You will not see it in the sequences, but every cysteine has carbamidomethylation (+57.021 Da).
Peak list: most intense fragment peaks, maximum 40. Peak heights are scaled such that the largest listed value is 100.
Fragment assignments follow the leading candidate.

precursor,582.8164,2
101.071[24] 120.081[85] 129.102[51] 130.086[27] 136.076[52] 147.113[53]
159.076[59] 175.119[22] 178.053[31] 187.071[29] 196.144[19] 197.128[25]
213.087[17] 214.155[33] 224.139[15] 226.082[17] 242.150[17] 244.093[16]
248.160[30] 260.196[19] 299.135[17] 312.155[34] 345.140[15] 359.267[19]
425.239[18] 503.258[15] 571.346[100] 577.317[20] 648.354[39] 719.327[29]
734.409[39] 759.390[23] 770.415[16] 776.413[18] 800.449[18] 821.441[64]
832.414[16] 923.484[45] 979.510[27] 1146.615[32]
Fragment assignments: 147.113 [y1], 248.160 [y2], 577.317 [y5], 648.354 [y6], 776.413 [y7], 923.484 [y8], 242.150 [b2], 129.102 [y1-H2O], 130.086 [y1-NH3], 759.390 [y7-NH3], 224.139 [b2-H2O], 770.415 [b7-H2O], 101.071 [a1], 214.155 [a2], 120.081 [F immonium]
Interpretation: QLFQASIETK (near certain, 99%)
Mods: none
Chemical formula: C52H85N13O17
Monoisotopic mass: 1163.6186 Da
Bond coverage: 6 of 9
Order not fixed by the main ion series: Q1-L2, S6-E8

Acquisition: Digest: trypsin. Note that fragments of known charge are reported as if singly charged.